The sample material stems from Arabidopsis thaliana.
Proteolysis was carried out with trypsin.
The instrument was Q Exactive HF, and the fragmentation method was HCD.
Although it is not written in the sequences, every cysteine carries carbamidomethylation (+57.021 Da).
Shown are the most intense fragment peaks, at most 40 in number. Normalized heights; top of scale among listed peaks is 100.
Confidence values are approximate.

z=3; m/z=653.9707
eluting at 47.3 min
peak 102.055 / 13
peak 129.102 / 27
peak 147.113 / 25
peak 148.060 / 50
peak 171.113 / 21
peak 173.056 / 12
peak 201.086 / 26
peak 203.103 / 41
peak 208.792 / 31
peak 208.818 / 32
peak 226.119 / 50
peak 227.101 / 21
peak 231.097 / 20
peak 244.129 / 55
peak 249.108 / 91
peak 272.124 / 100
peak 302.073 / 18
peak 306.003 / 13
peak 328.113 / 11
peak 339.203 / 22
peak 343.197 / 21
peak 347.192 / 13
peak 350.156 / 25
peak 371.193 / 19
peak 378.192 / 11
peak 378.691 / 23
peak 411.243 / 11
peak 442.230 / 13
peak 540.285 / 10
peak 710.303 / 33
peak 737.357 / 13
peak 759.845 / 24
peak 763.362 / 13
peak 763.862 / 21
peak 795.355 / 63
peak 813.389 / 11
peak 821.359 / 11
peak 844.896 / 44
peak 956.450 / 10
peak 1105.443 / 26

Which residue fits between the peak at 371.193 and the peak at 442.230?
A residue mass of 71.037, that of alanine (A), matches the observed gap of 71.037.

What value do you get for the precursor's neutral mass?
By the relation M = (m/z − 1.00728) × 3, M is 1958.890 Da.

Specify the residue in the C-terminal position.
Lysine, symbol K.

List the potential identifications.
N(+0.98)GVVAVTNVHM(+15.99)TDEEAEK (95%)

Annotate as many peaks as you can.
102.055  imm(E)
129.102  y1-H2O
147.113  y1
171.113  int. VA
173.056  b2
201.086  int. EA
244.129  a3
272.124  b3
343.197  a4
347.192  y3
371.193  b4
442.230  b5
710.303  y12++
759.845  y13++
763.362  y14-CH4SO++
763.862  y14-CH4SO++ isotope
795.355  y14++
821.359  y7
844.896  y15++
1105.443  y9

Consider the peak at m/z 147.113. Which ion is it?
m/z 147.113 corresponds to y1, i.e. the last residue (K), charge 1+.

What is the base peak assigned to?
Ion: b3. m/z: 272.124. Corresponds to the first 3 residues (NGV), charge 1+.